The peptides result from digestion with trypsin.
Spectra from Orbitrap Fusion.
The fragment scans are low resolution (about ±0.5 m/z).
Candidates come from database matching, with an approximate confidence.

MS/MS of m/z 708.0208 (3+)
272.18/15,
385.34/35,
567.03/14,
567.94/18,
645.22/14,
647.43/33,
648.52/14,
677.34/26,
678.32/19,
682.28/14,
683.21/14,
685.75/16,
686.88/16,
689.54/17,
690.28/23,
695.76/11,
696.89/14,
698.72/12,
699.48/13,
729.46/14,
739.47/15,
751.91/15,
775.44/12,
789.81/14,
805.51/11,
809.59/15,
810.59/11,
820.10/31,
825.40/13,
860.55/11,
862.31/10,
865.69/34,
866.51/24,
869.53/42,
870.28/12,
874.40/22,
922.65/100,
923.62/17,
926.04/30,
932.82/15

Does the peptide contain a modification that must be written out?
Yes, the peptide has oxidation on M10.

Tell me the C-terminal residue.
Arginine (R).

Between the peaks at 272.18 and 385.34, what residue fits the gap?
The gap amounts to 113.16; the matching residue is leucine or isoleucine (L/I) at residue mass 113.08.

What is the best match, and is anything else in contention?
GDTQAATLAM[+15.9949]EELQYVLPR (confident)

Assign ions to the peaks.
272.18 -> y(2), 385.34 -> y(3), 645.22 -> b(7), 647.43 -> y(5), 648.52 -> y(5) M+1, 683.21 -> y(11) 2+, 729.46 -> b(14)-H2O 2+, 739.47 -> y(12) 2+, 775.44 -> y(6), 789.81 -> y(13) 2+, 820.10 -> b(15) 2+, 825.40 -> y(14) 2+, 869.53 -> b(16) 2+, 926.04 -> b(17) 2+

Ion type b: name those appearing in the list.
b7, b15, b16 and b17.

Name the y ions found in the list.
y2, y3, y5, y6, y11, y12, y13 and y14.